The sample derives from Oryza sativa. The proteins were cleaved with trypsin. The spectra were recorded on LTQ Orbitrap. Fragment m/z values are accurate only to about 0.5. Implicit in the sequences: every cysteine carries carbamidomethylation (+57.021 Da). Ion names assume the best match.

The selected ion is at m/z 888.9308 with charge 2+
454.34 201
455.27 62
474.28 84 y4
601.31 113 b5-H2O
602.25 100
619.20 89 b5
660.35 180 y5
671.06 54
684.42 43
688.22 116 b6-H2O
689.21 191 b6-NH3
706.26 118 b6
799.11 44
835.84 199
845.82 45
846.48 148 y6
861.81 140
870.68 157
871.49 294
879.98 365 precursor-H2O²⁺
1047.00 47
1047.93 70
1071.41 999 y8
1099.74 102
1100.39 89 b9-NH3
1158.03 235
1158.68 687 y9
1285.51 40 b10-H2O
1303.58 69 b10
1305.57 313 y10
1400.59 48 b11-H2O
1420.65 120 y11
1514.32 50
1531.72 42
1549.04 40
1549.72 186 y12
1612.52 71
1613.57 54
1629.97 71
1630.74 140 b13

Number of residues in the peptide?
Residue count: 14.

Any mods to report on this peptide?
None to report.

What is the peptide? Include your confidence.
{"QVEDFSPQWWDLVK": 0.99}

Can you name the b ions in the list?
b5, b6, b10 and b13.